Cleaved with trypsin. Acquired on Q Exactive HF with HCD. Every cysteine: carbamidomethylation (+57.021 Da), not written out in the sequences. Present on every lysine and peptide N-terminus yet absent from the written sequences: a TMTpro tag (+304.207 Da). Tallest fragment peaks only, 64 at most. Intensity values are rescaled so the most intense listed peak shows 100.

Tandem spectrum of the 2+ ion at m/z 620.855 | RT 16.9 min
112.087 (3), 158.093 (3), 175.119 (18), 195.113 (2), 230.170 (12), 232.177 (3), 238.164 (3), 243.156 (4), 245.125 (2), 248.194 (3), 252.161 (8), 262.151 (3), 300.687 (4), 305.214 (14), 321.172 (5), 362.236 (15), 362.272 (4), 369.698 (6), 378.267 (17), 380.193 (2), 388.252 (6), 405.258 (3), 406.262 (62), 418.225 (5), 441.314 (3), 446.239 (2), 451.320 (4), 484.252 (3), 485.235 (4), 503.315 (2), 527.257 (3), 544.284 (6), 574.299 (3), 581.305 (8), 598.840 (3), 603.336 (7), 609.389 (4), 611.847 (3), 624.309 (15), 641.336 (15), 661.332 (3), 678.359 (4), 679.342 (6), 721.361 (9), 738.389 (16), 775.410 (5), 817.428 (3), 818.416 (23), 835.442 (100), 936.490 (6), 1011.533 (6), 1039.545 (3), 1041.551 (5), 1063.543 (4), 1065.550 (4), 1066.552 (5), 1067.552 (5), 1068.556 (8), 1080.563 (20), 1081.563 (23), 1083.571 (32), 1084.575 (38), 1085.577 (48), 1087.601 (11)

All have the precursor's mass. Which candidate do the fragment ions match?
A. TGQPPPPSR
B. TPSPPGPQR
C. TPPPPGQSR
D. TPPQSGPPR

The answer is TPPPPGQSR, option C. Matched b and y fragment ions: 5 for A, 7 for B, 11 for C and 9 for D.

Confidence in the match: 99%
Interpreted peaks: {"112.087": "imm(R-NH3)", "158.093": "y1-NH3", "175.119": "y1", "195.113": "internal PP", "245.125": "y2-NH3", "262.151": "y2", "305.214": "tag ion", "321.172": "y6^2", "369.698": "y7^2", "378.267": "a1", "380.193": "internal PPGQ", "406.262": "b1", "418.225": "y8^2", "446.239": "internal PPPPG", "503.315": "b2", "527.257": "y5-NH3", "544.284": "y5", "574.299": "internal PPPPGQ", "611.847": "prec-H2O^2", "624.309": "y6-NH3", "641.336": "y6", "721.361": "y7-NH3", "738.389": "y7", "817.428": "y8-H2O", "818.416": "y8-NH3", "835.442": "y8"}